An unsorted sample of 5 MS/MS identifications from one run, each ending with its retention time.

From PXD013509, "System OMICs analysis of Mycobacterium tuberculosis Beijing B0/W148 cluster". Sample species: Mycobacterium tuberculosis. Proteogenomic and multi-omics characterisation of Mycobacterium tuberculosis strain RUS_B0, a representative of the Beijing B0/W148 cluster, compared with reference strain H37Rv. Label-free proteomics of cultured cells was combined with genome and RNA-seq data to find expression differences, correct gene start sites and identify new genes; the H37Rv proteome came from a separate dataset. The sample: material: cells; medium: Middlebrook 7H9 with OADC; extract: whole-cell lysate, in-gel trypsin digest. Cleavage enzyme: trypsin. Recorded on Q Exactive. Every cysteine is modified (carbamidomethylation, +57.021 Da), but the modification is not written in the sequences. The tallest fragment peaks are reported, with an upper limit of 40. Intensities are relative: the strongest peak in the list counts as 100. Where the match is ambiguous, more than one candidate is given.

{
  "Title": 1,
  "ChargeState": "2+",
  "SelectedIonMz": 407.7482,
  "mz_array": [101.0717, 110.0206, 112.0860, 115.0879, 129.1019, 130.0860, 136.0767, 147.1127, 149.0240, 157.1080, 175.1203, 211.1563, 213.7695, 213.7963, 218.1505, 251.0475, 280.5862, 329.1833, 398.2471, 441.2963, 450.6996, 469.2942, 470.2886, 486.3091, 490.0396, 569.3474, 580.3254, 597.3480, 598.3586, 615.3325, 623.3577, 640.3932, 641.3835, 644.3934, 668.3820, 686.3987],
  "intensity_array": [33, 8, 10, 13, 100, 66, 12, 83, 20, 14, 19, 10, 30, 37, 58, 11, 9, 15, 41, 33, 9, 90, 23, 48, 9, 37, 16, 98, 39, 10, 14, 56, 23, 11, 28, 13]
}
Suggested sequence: RVAAAQAK [very strong]
Peak assignments: {"101.0717": "Imm-Q", "112.0860": "Imm-R-NH3", "129.1019": "y1-H2O", "130.0860": "y1-NH3", "147.1127": "y1", "218.1505": "y2", "329.1833": "y3-NH3", "398.2471": "b4", "441.2963": "a5", "469.2942": "b5", "580.3254": "b6-NH3", "597.3480": "b6", "640.3932": "a7", "668.3820": "b7"}
Eluted at 9.9 min

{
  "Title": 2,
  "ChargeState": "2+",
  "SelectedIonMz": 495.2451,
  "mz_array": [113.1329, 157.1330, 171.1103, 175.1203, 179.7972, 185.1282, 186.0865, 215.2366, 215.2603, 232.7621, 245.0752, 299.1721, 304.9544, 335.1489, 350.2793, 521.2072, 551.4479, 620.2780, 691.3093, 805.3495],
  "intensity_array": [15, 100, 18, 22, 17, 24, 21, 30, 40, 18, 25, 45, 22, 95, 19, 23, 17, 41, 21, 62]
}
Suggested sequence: AINAVADCR [very strong]
Peak assignments: {"157.1330": "a2", "171.1103": "AV internal", "175.1203": "y1", "185.1282": "b2", "186.0865": "NA internal", "299.1721": "b3", "335.1489": "y2", "521.2072": "y4", "620.2780": "y5", "691.3093": "y6", "805.3495": "y7"}
Eluted at 16.3 min

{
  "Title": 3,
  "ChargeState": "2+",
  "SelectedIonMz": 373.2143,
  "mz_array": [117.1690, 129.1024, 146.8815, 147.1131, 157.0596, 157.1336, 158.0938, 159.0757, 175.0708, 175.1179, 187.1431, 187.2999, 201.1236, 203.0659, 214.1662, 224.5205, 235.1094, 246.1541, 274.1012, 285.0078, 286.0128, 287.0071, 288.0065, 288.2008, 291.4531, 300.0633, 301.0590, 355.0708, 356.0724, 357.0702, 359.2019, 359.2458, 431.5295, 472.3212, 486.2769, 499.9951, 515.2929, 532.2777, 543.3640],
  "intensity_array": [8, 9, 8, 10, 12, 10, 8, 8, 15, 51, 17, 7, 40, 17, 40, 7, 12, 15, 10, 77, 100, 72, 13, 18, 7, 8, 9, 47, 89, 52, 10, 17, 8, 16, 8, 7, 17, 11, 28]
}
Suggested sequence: SDALLAR [very strong]
Peak assignments: {"158.0938": "y1-NH3", "175.0708": "a2", "175.1179": "y1", "203.0659": "b2", "246.1541": "y2", "274.1012": "b3", "472.3212": "y4", "543.3640": "y5"}
Eluted at 19.2 min

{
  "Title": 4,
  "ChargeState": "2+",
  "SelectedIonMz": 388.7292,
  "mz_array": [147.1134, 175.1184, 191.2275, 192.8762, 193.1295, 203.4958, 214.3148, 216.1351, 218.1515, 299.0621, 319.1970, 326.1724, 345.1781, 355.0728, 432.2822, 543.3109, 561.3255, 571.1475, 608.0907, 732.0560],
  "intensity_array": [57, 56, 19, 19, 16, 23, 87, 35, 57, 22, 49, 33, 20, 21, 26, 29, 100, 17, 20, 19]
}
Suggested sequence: SKELTAK [very strong]
Peak assignments: {"147.1134": "y1", "216.1351": "b2", "218.1515": "y2", "319.1970": "y3", "345.1781": "b3", "432.2822": "y4", "543.3109": "y5-H2O", "561.3255": "y5"}
Eluted at 11.2 min

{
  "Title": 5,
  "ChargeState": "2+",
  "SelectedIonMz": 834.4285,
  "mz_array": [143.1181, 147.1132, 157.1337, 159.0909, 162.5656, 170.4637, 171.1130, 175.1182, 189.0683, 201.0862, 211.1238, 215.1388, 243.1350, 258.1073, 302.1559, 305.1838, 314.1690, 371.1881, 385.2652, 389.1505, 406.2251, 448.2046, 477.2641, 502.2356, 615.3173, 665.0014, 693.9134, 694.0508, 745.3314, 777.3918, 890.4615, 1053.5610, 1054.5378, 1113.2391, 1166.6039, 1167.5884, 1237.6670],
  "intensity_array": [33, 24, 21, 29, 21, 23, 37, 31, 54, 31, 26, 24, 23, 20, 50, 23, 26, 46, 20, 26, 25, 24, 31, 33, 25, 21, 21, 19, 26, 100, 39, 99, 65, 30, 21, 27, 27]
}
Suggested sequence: MGIEAIYLGGWATSAK [very strong]
Peak assignments: {"147.1132": "y1", "159.0909": "Imm-W", "189.0683": "b2", "302.1559": "b3", "305.1838": "y3", "314.1690": "IEA internal", "406.2251": "y4", "477.2641": "y5", "502.2356": "b5", "615.3173": "b6", "777.3918": "y8", "890.4615": "y9", "1166.6039": "y11", "1237.6670": "y12"}
Eluted at 75.6 min